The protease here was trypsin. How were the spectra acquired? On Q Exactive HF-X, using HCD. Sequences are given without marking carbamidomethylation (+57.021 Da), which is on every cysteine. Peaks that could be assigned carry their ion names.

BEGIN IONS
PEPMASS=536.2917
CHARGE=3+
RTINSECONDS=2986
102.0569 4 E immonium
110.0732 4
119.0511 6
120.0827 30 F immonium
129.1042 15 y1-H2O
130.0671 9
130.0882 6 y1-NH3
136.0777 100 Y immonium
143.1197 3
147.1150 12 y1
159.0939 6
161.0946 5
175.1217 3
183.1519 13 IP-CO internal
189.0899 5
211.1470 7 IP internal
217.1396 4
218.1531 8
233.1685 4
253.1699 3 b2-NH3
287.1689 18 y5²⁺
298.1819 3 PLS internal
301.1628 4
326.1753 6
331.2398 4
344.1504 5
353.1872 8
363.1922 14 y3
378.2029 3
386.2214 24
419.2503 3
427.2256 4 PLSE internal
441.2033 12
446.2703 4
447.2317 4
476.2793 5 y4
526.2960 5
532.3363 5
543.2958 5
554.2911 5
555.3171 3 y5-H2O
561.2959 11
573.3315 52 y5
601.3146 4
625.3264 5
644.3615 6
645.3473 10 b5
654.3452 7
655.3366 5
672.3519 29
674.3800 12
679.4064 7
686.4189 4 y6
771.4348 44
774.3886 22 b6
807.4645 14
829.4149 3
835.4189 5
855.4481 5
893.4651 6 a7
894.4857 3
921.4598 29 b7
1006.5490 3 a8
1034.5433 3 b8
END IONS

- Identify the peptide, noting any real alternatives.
  LRYPDEFIPLSEK
Match confidence: 90%
Not ruled out: none

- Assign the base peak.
  You are looking at Y immonium at m/z 136.0777, which corresponds to the immonium ion of tyrosine.

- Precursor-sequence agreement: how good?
  Referenced to the computed m/z of 536.2874, the error is +8.1 ppm.